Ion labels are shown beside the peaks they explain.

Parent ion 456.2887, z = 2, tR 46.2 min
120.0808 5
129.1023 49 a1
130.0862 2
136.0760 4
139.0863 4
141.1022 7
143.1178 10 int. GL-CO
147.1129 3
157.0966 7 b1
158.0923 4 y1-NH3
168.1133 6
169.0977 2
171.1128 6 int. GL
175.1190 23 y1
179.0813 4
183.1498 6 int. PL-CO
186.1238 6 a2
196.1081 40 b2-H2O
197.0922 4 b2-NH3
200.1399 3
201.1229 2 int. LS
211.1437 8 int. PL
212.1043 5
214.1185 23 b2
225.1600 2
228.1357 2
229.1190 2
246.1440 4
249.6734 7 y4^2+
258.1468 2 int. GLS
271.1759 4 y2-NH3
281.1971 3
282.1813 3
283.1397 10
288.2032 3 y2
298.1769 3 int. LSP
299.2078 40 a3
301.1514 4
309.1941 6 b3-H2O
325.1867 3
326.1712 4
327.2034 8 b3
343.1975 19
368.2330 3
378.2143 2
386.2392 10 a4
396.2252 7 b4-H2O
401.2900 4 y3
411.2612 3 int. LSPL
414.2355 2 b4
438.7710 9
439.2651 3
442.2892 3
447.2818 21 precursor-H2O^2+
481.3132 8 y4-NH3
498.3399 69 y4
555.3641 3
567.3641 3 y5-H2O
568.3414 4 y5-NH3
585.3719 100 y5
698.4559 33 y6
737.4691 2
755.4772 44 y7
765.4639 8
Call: [Formyl]-KGLSPLLR
Probability: 0.90
Elemental formula: C41H74N12O11; Measured neutral mass: 910.563 Da; Residues the ladder does not order: none

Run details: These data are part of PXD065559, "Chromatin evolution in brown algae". Sample details: organism: Undaria pinnatifida; medium: Provasoli enriched seawater; extract: acid-extracted histones, in-gel trypsin digest; method: Orbitrap Astral, data-dependent acquisition. Peptides were generated by digestion with trypsin. Fragmentation was done with HCD.